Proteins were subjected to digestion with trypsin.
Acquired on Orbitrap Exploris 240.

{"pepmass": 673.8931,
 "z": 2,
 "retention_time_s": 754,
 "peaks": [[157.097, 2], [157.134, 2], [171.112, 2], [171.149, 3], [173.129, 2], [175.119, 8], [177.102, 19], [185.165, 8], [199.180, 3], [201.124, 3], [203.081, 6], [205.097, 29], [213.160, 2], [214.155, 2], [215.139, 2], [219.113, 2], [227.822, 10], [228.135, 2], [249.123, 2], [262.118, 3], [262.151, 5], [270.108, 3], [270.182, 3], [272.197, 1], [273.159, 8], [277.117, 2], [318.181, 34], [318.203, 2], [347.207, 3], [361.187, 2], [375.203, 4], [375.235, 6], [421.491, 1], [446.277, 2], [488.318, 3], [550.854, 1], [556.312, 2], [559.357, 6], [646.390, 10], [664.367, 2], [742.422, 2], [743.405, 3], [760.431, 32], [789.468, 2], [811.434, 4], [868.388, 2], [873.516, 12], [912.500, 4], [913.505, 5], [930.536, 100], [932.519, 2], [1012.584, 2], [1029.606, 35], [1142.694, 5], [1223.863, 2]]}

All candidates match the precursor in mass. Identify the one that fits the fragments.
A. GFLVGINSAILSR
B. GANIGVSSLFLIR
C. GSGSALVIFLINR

Answer A: GFLVGINSAILSR. Matched b and y fragment ions: 13 for A, 1 for B and 1 for C.

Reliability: 0.99
Fragment ions: 930.536 (y9), 1029.606 (y10), 318.181 (b3), 760.431 (y7), 205.097 (b2), 177.102 (a2), 873.516 (y8), 646.390 (y6), 185.165 (internal LV-28), 175.119 (y1), 375.235 (y3), 559.357 (y5), 913.505 (y9-17), 1142.694 (y11), 262.151 (y2), 270.182 (internal LVG), 488.318 (y4), 743.405 (y7-17), 201.124 (internal LS), 1012.584 (y10-17), 213.160 (internal LV), 742.422 (y7-18), 228.135 (internal IN), 173.129 (internal LS-28), 171.112 (internal GI), 157.097 (internal VG)